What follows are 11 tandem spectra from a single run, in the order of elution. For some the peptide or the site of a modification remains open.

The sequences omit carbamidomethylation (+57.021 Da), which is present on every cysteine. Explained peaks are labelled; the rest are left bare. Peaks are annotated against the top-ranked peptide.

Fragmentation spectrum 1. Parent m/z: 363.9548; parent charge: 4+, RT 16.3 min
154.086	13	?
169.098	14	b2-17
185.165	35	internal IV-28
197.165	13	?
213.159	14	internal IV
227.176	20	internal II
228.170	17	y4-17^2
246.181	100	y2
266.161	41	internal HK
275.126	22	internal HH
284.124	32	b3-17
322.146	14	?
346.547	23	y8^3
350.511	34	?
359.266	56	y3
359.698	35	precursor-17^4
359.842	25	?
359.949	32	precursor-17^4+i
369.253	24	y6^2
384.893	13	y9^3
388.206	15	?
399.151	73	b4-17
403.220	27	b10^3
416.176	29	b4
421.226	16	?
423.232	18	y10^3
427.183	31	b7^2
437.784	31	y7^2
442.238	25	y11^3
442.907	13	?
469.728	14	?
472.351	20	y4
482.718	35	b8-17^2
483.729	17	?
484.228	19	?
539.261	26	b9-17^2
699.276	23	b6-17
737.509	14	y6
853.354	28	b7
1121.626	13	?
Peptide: KGDDYHHKIIVK, firm
Precursor mass error: +1.1 ppm
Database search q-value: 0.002
Species: Ramazzottius varieornatus
Observed mass: 1451.790 Da

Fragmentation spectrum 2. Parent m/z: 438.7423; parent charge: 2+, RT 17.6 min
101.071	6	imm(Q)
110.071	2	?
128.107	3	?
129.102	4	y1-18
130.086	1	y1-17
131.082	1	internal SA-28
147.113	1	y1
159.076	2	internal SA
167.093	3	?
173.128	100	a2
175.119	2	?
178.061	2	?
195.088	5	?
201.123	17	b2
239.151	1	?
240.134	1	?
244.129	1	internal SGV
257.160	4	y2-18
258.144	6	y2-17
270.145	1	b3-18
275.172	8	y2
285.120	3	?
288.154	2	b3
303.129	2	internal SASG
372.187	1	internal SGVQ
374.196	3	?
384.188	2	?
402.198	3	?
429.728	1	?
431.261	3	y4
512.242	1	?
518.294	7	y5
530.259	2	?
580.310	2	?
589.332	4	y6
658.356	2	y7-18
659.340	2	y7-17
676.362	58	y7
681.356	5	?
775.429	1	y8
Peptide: TVSASGVQK, firm
Precursor mass error: -1.4 ppm
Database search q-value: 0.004
Species: Ramazzottius varieornatus
Observed mass: 875.470 Da

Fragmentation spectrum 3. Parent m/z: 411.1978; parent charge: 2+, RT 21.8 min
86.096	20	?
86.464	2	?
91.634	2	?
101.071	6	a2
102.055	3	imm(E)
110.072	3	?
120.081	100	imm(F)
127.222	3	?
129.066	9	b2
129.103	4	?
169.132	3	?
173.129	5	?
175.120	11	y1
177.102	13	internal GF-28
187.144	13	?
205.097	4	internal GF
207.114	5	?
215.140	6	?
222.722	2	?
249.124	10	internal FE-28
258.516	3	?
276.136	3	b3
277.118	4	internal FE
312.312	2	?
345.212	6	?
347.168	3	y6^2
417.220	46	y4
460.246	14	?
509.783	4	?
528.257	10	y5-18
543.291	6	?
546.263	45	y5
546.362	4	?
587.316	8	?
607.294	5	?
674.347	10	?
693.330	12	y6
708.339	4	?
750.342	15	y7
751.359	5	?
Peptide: AGFEGNAR, fair
Observed mass: 820.381 Da

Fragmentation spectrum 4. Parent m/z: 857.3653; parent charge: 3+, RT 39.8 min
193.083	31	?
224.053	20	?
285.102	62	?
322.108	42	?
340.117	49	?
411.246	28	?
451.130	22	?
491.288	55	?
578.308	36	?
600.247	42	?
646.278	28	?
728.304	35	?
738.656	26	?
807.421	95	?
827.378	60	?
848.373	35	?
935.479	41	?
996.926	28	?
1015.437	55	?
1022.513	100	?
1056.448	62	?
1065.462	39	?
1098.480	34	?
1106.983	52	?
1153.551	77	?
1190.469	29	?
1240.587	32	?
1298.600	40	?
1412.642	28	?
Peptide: unknown
Observed mass: 2569.074 Da

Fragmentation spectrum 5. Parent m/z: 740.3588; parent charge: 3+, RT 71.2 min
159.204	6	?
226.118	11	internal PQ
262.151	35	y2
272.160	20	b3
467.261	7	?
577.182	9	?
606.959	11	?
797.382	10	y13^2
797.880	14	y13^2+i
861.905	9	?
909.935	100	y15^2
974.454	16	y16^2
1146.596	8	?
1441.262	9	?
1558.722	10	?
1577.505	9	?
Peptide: SAIEPQLSLPEQRDDYDSR, tentative
Observed mass: 2218.055 Da

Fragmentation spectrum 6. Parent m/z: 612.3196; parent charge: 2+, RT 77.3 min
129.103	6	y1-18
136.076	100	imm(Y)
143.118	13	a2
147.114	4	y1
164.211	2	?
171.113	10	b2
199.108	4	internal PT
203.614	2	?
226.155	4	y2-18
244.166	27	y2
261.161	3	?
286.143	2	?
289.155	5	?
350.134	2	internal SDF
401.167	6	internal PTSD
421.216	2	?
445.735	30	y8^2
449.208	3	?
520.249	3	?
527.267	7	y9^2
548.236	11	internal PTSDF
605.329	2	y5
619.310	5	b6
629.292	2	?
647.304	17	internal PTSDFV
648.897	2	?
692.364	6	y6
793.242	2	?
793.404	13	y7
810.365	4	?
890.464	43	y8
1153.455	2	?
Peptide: GLYPTSDFVPK, firm
Precursor mass error: +1.0 ppm
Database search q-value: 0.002
Species: Ramazzottius varieornatus
Observed mass: 1222.625 Da

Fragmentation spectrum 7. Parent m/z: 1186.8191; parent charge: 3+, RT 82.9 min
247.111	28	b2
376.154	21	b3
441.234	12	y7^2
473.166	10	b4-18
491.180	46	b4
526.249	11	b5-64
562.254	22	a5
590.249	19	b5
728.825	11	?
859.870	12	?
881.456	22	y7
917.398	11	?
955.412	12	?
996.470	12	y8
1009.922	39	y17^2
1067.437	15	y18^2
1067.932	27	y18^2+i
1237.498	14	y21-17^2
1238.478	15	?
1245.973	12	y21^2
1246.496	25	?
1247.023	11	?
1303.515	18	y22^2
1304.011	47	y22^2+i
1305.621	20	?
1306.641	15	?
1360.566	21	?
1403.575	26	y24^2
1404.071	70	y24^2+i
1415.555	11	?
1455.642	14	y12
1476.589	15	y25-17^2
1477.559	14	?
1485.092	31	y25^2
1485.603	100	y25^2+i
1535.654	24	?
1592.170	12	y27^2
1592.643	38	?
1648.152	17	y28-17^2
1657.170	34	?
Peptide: M[Oxidation]VEDVYSLDQNDDGEDFDNETDDSSFQTRR, good
Precursor mass error: +2.0 ppm
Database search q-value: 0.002
Species: Ramazzottius varieornatus
Observed mass: 3557.435 Da

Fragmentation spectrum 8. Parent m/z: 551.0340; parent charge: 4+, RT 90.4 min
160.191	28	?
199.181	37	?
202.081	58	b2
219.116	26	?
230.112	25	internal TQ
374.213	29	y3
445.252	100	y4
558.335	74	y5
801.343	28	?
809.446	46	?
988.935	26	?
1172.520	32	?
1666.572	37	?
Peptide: SNIEDDRITQLETQLAQAR, tentative
Observed mass: 2200.107 Da

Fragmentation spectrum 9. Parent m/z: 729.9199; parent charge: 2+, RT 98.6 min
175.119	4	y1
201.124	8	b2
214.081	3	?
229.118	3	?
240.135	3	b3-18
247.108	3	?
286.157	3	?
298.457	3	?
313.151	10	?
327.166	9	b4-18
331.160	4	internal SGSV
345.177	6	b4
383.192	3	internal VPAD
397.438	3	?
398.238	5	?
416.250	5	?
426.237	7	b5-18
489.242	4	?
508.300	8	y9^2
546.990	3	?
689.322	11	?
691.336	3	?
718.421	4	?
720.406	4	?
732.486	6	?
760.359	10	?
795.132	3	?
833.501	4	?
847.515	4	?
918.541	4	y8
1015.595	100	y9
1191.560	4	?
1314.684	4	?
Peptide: LSGSVPADVVFVIR, firm
Precursor mass error: +0.7 ppm
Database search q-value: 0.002
Species: Ramazzottius varieornatus
Observed mass: 1457.825 Da

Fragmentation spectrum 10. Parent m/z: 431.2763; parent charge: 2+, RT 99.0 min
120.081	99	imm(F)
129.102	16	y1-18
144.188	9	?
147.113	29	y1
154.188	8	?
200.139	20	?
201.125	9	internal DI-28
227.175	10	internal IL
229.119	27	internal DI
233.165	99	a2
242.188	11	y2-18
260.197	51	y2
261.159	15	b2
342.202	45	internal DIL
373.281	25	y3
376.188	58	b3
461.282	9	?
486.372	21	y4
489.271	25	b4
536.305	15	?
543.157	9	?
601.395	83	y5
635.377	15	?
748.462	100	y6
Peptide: LFDILLK, good
Precursor mass error: +1.1 ppm
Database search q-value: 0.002
Species: Ramazzottius varieornatus
Observed mass: 860.538 Da

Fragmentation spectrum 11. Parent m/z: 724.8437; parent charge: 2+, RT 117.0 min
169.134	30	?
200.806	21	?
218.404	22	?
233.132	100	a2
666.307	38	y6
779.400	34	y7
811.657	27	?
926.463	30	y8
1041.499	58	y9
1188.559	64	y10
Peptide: M[Oxidation]LFDFLGEEGFK, good
Precursor mass error: +2.4 ppm
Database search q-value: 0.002
Observed mass: 1447.673 Da

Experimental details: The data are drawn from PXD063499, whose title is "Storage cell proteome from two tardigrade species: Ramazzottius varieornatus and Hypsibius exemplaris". Species in the dataset: Ramazzottius varieornatus and Hypsibius exemplaris. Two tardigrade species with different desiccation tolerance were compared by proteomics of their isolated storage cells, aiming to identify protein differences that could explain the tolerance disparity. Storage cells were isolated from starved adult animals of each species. Protease for the digest: trypsin. Fragmentation was carried out by HCD, with Orbitrap Exploris 480 as the instrument.